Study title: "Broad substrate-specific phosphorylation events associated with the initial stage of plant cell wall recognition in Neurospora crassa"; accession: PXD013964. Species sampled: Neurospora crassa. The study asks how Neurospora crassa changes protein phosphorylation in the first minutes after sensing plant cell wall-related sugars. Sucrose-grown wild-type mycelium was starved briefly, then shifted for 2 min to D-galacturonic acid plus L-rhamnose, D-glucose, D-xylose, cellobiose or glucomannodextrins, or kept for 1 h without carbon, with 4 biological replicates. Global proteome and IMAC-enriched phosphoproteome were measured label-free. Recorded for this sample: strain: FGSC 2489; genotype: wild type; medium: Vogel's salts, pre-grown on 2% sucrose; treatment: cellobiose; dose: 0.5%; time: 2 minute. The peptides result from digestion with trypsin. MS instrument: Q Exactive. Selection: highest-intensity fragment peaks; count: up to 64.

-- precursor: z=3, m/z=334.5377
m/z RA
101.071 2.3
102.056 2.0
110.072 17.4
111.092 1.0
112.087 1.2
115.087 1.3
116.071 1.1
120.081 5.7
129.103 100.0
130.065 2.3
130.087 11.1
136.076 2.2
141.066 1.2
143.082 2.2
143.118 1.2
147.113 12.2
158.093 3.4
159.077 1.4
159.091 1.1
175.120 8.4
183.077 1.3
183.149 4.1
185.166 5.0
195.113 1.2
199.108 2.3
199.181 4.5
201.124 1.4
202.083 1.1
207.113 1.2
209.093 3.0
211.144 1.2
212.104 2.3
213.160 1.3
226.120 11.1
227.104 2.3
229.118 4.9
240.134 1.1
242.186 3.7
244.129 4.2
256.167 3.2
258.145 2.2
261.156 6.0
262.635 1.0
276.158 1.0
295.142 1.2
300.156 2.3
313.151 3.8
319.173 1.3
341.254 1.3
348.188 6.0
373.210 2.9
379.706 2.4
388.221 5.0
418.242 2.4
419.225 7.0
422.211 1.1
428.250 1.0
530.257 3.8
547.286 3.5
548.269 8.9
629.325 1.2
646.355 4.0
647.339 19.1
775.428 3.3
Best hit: IIKVEASNK
Conf.: high, 99%
Mods: none
Calculated monoisotopic mass: 1000.5917 Da
Bonds covered: 7 of 8
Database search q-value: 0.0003
Protein: Fatty acid synthase subunit beta (cel-2, V5IMJ4)
Residues: 1667-1675
Protein's organism: Neurospora crassa
Precursor neutral mass: 1000.591 Da
Order not fixed by the main ion series: none
Assigned peaks:
102.056 → Imm-E
129.103 → y1-H2O
130.087 → y1-NH3
147.113 → y1
199.181 → a2
244.129 → y2-NH3
261.156 → y2
300.156 → int VEA
341.254 → int IKV
348.188 → y3
379.706 → y7-NH3 2+
388.221 → y7 2+
419.225 → y4
428.250 → b8 2+
530.257 → y5-H2O
548.269 → y5
629.325 → y6-H2O
647.339 → y6
775.428 → y7